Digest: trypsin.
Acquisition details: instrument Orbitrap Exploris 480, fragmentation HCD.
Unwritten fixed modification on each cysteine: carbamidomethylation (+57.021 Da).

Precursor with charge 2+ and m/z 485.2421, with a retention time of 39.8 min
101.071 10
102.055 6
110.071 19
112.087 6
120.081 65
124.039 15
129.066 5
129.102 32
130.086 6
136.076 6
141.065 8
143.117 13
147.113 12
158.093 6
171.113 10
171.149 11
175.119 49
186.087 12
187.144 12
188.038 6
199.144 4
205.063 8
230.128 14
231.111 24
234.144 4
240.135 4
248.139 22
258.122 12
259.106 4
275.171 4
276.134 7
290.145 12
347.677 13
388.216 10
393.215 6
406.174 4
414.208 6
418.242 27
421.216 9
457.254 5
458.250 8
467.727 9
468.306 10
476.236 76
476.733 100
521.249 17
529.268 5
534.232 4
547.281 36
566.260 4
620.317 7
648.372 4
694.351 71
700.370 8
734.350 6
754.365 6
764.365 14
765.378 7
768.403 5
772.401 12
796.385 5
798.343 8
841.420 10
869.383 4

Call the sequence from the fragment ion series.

Given a precursor m/z of 485.2421 and a charge of 2+, the neutral mass equals 968.470 Da.

y ions in order from the C-terminus, measured from water plus a proton (19.018):
y1 175.119: +156.101 = R
y2 290.145: +115.026 = D
y3 418.242: +128.097 = K
y4 547.281: +129.039 = E
y5 694.351: +147.070 = F
y6 841.420: +147.069 = F
End of the y ladder to MH+: 128.06 = Q

Result: QFFEKDR, 968.472 Da (calculated).

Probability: 99%
Identified fragments: 101.071 [a1]; 102.055 [imm E]; 112.087 [imm R-17]; 120.081 [imm F]; 158.093 [y1-17]; 175.119 [y1]; 248.139 [a2]; 258.122 [b2-18]; 259.106 [b2-17]; 276.134 [b2]; 290.145 [y2]; 347.677 [y5^2]; 406.174 [b3-17]; 418.242 [y3]; 421.216 [y6^2]; 476.236 [parent-18^2]; 476.733 [parent-17^2]; 529.268 [y4-18]; 534.232 [b4-18]; 547.281 [y4]; 694.351 [y5]; 841.420 [y6]